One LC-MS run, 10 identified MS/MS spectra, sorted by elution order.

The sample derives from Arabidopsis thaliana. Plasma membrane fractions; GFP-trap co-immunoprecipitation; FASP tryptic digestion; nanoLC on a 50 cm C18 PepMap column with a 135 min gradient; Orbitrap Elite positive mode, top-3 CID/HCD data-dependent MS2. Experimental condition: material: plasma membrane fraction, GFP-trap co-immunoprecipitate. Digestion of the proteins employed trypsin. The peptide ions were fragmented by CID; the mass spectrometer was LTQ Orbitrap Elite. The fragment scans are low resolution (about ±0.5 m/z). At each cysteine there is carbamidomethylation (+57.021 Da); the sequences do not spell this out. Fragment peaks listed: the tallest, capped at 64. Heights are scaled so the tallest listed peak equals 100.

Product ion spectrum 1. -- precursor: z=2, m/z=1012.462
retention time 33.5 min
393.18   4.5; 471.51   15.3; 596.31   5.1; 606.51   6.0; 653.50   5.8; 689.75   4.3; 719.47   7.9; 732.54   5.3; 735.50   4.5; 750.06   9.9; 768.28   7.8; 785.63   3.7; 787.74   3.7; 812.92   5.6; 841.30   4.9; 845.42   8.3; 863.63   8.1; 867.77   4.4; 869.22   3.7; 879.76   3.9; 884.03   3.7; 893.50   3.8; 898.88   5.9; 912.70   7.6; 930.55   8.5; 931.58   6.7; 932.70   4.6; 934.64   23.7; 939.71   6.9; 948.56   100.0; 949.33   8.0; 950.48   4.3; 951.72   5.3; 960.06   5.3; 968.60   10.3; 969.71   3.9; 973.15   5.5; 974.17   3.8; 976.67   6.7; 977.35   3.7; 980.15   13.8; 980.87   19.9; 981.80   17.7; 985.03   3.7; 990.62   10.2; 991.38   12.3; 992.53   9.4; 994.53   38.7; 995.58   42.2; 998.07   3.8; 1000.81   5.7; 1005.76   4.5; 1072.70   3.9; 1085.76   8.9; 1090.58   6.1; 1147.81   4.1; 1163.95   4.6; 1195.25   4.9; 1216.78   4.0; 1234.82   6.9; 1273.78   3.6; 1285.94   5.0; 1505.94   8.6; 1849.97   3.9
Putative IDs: {"[Acetyl]-SSSNTPSSSAAAAGSIDSSAAR": "strong"}
Mods: acetylation on the N-terminus; Bonds covered: 10 of 21; Neutral mass: 2022.909 Da
What each peak is: b10+ = 948.56, y10+ = 934.64, y17+ = 1505.94, b10-H2O+ = 930.55, y9+ = 863.63, y7+ = 719.47, y14+ = 1234.82, b12+ = 1090.58, y6+ = 606.51, y11+ = 1005.76, y13+ = 1147.81, y14-H2O+ = 1216.78, b21+ = 1849.97, b12-H2O+ = 1072.70

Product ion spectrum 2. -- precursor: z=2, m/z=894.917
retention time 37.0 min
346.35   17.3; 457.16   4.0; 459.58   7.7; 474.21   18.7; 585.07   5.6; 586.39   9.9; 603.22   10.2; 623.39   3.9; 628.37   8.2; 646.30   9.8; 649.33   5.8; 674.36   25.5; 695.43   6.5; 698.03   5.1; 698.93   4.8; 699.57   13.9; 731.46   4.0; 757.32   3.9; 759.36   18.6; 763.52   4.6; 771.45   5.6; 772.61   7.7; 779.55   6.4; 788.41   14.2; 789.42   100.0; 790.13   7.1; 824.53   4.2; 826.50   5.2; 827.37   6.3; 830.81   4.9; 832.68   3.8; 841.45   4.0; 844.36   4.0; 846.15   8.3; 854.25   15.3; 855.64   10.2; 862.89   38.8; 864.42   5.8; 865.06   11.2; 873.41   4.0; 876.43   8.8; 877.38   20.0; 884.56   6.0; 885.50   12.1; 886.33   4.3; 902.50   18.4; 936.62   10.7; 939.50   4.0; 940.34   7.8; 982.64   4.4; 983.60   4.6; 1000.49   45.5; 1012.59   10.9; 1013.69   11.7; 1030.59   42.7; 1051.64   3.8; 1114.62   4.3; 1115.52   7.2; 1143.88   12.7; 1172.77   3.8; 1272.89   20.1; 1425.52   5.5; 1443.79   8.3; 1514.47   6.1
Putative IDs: {"DDMDGFVLHLQNEQK": "strong"}
Mods: none; Bonds covered: 2 of 14; Neutral mass: 1787.819 Da
What each peak is: b9+ = 1030.59, y6+ = 759.36, b9-H2O+ = 1012.59, y5+ = 646.30, y5-H2O+ or y10++ = 628.37, a10+ = 1115.52

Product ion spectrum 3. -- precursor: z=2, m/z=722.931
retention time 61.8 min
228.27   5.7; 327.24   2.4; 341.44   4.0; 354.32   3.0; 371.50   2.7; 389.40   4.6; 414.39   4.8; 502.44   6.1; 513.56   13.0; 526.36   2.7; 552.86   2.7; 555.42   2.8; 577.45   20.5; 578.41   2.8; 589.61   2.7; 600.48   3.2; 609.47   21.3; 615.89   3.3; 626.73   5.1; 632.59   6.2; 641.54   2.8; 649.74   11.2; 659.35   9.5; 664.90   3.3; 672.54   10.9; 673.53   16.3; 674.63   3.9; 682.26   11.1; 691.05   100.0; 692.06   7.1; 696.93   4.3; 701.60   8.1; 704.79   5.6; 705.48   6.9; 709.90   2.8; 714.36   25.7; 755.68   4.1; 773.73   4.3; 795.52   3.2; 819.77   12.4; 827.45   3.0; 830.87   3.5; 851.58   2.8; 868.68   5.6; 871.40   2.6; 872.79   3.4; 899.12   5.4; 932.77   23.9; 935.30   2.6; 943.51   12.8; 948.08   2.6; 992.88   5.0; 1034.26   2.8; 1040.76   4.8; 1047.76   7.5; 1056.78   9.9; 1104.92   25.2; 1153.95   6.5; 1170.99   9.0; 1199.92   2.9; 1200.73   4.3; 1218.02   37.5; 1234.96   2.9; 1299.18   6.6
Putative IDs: {"VKLGDIM[Oxidation]GLLNKK": "very strong"}
Mods: oxidation on M7; Bonds covered: 10 of 12; Neutral mass: 1443.847 Da
What each peak is: y11+ = 1218.02, parent-H2O++ = 714.36, y10+ = 1104.92, y8+ = 932.77, y11++ or b6-NH3+ = 609.47, y12++ = 673.53, b5+ = 513.56, b9+ = 943.51, y7+ = 819.77, y6+ = 672.54, b10+ = 1056.78, b11+ = 1170.99, y9+ = 1047.76, b11-NH3+ = 1153.95, y4+ = 502.44, b2+ = 228.27, b6+ = 626.73, y3+ = 389.40, b7+ = 773.73, b7-H2O+ = 755.68, b3+ = 341.44, y11-H2O+ = 1199.92, y3-H2O+ = 371.50

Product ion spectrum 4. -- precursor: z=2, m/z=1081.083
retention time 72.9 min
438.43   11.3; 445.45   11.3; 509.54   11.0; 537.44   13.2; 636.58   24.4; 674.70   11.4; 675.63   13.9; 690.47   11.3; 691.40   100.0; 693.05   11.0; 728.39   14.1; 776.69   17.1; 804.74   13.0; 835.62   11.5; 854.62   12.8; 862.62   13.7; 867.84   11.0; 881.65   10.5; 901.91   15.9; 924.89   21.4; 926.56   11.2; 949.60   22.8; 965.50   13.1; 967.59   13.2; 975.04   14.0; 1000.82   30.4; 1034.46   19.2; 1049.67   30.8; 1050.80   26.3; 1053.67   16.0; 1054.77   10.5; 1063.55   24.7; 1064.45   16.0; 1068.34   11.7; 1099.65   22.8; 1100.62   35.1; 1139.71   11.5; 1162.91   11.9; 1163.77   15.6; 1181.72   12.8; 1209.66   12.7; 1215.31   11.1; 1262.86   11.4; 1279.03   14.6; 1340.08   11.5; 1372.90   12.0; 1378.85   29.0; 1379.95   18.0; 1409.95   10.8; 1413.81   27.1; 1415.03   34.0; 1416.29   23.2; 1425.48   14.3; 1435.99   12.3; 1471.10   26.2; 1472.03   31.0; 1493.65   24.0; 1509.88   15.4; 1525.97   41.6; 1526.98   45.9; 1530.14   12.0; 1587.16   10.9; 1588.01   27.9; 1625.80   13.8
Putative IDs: {"VPGIGLVFTDLTSGIPANFSR": "strong"}
Mods: none; Bonds covered: 7 of 20; Neutral mass: 2160.151 Da
What each peak is: y6+ = 691.40, y14+ isotope = 1526.98, y14+ = 1525.97, y10+ = 1049.67, y13+ = 1378.85, b15+ = 1471.10, b7+ = 636.58, y13+ isotope = 1379.95, b6+ = 537.44, y7+ = 804.74, y11+ = 1162.91, a6+ = 509.54

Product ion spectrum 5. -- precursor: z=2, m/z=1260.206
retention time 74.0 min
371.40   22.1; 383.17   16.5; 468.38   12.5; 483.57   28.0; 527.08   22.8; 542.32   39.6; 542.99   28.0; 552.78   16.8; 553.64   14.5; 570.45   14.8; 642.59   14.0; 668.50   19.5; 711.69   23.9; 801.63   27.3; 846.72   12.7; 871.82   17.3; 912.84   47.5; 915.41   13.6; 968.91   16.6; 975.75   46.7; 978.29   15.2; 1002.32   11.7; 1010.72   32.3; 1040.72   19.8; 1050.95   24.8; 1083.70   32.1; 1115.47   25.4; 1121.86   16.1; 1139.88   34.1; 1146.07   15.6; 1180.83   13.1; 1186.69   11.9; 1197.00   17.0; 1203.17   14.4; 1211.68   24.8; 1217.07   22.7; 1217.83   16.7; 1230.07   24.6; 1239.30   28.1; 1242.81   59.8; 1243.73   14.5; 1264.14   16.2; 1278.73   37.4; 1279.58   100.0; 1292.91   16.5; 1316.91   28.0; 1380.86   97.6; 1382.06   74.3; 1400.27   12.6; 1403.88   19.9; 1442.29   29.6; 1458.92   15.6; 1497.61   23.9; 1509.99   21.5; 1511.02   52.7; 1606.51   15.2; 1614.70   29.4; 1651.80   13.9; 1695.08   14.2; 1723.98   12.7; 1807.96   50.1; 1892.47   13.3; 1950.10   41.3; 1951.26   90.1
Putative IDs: {"AGATAVVPETLEPSLQLAAAVLAQAK": "strong"}
Mods: none; Bonds covered: 6 of 25; Neutral mass: 2518.397 Da
What each peak is: y14+ = 1380.86, y19++ = 975.75, y19+ = 1950.10, a7+ = 542.32, b11+ = 1010.72, y11+ = 1083.70, y15+ = 1509.99, b7+ = 570.45, y13++ = 642.59, y17+ = 1723.98

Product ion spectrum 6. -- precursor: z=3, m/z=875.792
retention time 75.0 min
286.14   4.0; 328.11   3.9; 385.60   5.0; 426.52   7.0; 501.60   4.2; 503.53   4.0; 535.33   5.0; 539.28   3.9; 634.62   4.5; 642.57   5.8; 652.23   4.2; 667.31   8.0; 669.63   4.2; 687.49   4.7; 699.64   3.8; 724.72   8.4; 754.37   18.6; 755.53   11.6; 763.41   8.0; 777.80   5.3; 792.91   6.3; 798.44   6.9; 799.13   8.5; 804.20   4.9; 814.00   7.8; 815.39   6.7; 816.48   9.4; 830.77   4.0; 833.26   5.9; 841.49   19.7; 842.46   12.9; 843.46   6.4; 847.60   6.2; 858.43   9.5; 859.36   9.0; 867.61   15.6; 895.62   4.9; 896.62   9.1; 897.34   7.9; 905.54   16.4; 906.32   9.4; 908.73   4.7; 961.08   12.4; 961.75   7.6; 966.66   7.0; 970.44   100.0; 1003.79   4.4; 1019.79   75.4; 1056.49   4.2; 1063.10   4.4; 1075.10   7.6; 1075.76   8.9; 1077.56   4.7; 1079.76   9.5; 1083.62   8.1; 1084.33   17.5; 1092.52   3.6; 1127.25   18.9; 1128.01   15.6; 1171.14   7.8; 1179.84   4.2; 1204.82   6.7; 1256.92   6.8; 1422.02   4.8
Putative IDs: {"LGDSSQVEQFINEVLVLSQINHR": "very strong"}
Mods: none; Bonds covered: 16 of 22; Neutral mass: 2624.354 Da
What each peak is: y16++ = 970.44, y17++ = 1019.79, y14++ = 841.49, y19++ = 1127.25, y6+ = 754.37, y15++ = 905.54, y7+ = 867.61, y16-H2O++ = 961.08, y6+ isotope = 755.53, y9+ = 1079.76, b8+ = 816.48, y15-H2O++ = 896.62, b13++ = 724.72, y18++ = 1083.62, y5+ = 667.31, y8+ = 966.66, b8-H2O+ = 798.44, y22++ = 1256.92, b11+ = 1204.82, y12+ = 1422.02, b7+ = 687.49, b3+ = 286.14, y4+ = 539.28

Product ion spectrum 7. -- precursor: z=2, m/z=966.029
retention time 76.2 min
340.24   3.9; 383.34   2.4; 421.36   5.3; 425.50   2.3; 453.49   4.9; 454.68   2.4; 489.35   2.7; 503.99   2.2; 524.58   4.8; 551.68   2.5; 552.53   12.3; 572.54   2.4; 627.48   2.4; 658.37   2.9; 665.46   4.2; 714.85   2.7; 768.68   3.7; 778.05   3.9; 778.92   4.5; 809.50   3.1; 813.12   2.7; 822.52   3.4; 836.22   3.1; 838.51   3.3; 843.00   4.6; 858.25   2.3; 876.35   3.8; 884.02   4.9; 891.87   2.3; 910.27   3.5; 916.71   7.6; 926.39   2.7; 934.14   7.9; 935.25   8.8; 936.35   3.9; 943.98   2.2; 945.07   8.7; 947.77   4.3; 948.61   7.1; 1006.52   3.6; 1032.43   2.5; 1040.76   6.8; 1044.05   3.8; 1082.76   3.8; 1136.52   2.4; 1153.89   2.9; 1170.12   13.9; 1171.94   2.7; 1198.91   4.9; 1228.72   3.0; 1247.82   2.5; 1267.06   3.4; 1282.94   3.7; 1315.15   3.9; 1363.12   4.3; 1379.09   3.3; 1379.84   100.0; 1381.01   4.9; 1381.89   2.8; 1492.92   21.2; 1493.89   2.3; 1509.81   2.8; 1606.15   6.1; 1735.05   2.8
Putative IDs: {"VPEILPLYDILNEFQK": "very strong"}
Mods: none; Bonds covered: 10 of 15; Neutral mass: 1930.043 Da
What each peak is: y11+ = 1379.84, y12+ = 1492.92, b5+ = 552.53, y15++ = 916.71, b9+ = 1040.76, y13+ = 1606.15, b4-H2O+ = 421.36, a5+ = 524.58, y5+ = 665.46, y10+ = 1282.94, b10+ = 1153.89, y14+ = 1735.05, y12+ isotope = 1493.89, y8++ = 503.99

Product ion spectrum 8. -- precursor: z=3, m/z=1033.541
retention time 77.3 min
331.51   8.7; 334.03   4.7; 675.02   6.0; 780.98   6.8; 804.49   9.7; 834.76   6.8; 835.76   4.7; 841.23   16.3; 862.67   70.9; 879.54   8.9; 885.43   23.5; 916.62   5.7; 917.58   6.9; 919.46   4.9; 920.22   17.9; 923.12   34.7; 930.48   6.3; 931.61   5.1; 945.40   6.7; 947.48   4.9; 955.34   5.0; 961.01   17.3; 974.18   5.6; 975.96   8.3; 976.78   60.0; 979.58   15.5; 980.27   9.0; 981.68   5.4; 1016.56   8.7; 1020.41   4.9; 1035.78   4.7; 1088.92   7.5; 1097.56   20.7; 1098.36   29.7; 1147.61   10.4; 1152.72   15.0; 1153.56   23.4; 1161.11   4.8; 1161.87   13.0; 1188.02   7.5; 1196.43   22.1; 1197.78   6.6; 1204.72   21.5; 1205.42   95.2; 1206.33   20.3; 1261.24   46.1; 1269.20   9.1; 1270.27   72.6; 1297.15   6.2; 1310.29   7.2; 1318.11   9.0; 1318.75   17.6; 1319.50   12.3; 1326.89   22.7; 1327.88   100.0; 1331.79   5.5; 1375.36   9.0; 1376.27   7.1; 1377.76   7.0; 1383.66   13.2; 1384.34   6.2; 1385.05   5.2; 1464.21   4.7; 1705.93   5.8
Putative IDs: {"YGLLDESQNKLDYVLALTVENFLERR": "strong"}
Mods: none; Bonds covered: 11 of 25; Neutral mass: 3097.601 Da
What each peak is: y22++ = 1326.89, y20++ = 1204.72, y18++ = 1097.56, y25+++ = 979.58, y23++ = 1383.66, y21++ = 1269.20, y22-H2O++ or y22-NH3++ = 1318.11, y2+ = 331.51, y16++ = 975.96, y7-H2O+ = 945.40, y14-NH3+ = 1705.93, b24++ = 1385.05, y15++ = 919.46, b9+ = 1020.41, y19++ = 1161.11, b3+ = 334.03

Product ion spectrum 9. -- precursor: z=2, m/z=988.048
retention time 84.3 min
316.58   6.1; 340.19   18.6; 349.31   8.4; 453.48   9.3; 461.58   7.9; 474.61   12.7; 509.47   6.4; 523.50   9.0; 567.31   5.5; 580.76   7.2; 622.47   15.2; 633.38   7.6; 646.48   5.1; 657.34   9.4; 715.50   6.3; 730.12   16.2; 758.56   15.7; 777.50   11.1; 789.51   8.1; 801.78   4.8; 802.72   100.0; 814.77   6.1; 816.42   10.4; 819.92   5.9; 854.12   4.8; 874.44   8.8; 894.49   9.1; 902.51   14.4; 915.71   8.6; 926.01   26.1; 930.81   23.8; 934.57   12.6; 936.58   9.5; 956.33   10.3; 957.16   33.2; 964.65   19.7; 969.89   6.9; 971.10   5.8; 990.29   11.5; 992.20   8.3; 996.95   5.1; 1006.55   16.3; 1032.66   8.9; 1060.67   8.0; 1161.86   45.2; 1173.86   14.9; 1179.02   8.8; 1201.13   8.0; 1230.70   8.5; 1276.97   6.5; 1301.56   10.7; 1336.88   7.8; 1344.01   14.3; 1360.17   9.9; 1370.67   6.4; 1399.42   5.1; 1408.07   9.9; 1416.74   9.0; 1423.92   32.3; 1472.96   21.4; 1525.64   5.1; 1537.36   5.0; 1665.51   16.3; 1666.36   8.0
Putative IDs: {"VPIEIM[Oxidation]DFVIGVLDSIAK": "strong"}
Mods: oxidation on M6; Bonds covered: 7 of 17; Neutral mass: 1974.081 Da
What each peak is: y8+ = 802.72, y11+ = 1161.86, y13+ = 1423.92, b10+ = 1173.86, a9+ = 1032.66, y9+ = 915.71, b11+ = 1230.70, b9+ = 1060.67, y12+ = 1276.97, b7+ = 814.77, y6+ = 646.48, y10-H2O+ = 996.95

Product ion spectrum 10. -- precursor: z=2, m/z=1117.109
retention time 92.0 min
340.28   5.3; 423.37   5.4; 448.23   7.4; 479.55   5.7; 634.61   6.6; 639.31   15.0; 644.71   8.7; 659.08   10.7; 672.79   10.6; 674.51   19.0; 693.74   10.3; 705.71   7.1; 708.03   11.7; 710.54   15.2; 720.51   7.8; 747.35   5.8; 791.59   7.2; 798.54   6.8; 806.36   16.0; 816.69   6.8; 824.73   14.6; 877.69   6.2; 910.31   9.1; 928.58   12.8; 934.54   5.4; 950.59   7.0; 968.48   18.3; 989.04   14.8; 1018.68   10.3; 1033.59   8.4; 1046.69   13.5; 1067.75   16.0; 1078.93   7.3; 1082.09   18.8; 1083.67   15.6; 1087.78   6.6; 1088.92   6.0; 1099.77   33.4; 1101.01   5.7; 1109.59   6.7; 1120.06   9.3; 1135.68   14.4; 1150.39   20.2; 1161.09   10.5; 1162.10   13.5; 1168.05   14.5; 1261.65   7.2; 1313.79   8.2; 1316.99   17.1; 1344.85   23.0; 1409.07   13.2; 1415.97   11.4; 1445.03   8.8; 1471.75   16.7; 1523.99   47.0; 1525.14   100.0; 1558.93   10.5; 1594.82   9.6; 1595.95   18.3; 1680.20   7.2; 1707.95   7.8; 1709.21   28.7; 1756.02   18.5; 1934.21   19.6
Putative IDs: {"TPTPEIAPLFFEAVEILFKA": "strong"}
Mods: none; Bonds covered: 8 of 19; Neutral mass: 2232.203 Da
What each peak is: y13+ = 1523.99, y17+ = 1934.21, b16+ = 1756.02, b10+ = 1067.75, b7+ = 710.54, b6+ = 639.31, y16-H2O++ = 910.31, y11+ = 1313.79, y15+ = 1707.95, y6+ = 720.51